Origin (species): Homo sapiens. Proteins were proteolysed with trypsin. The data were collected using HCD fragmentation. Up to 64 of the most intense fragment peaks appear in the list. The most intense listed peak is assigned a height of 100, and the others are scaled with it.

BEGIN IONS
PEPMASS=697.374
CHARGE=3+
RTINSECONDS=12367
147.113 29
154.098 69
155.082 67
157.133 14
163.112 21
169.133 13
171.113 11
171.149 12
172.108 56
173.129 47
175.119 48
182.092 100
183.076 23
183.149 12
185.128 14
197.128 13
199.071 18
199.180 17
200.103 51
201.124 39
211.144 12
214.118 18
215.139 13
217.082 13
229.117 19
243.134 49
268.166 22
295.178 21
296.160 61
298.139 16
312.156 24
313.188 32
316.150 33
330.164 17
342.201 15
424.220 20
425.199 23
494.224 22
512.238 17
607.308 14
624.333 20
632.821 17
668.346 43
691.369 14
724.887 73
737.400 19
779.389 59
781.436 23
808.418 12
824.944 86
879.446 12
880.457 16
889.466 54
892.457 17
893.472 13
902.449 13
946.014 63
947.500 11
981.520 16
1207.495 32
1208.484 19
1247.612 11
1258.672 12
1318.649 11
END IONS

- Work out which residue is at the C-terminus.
  R, that is, arginine.

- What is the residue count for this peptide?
  It contains 18 residues.

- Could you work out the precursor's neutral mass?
  2089.100 Da, calculated as (m/z − 1.00728) × 3.

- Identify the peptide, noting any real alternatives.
  QALESILASERLPFSC(+57.02)LR, very strong

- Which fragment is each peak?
  157.133 int(AL-CO), 172.108 a2+, 173.129 int(SI-CO), 175.119 y1+, 182.092 b2-H2O+, 183.076 b2-NH3+, 183.149 int(LP-CO), 185.128 int(AL), 199.071 int(ES-H2O), 200.103 b2+, 201.124 int(SI), 211.144 int(LP), 215.139 int(LE-CO), 217.082 int(ES), 243.134 int(LE), 295.178 b3-H2O+, 296.160 b3-NH3+, 312.156 int(LES-H2O), 313.188 b3+, 330.164 int(LES), 424.220 b4-H2O+, 425.199 b4-NH3+, 512.238 b5-NH3+, 624.333 b6-H2O+, 632.821 y10++, 668.346 y11++, 691.369 precursor-H2O+++, 724.887 y12++, 779.389 y6+, 781.436 y13++, 824.944 y14++, 880.457 y15-H2O++, 889.466 y15++, 892.457 y7+, 946.014 y16++, 981.520 y17++, 1247.612 y10-NH3+, 1318.649 y11-NH3+